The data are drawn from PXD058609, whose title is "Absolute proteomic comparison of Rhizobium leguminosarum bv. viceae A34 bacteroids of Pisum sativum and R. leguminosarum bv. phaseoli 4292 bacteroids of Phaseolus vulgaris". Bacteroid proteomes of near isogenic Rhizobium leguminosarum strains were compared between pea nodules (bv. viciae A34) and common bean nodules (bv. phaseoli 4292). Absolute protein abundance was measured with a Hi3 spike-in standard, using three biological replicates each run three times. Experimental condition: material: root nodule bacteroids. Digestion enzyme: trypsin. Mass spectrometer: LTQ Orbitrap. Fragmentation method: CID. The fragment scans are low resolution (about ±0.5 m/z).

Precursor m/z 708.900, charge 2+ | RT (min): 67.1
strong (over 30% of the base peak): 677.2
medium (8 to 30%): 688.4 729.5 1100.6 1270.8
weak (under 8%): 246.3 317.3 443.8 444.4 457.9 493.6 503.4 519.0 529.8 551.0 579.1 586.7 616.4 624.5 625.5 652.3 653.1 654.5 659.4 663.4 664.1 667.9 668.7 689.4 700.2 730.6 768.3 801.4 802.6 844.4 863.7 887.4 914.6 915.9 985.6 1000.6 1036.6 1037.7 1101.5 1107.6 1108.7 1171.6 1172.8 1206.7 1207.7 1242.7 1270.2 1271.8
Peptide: M[+15.9949]LRGVDILADAVK, 99%
Mods: oxidation on M1; Formula: C61H109N17O19S; Explained intensity: 39%; Cleavages seen: 8 of 12; Observed mass: 1415.785 Da
Labelled peaks: 317.3 -> y3; 729.5 -> y7; 1000.6 -> y10; 688.4 -> b6; 801.4 -> b7; 914.6 -> b8; 457.9 -> b8^2; 985.6 -> b9; 1100.6 -> b10; 551.0 -> b10^2; 1171.6 -> b11; 1270.8 -> b12; 700.2 -> parent-H2O^2; 689.4 -> b6 M+1; 730.6 -> y7 M+1; 802.6 -> b7 M+1; 1101.5 -> b10 M+1; 1172.8 -> b11 M+1; 1271.8 -> b12 M+1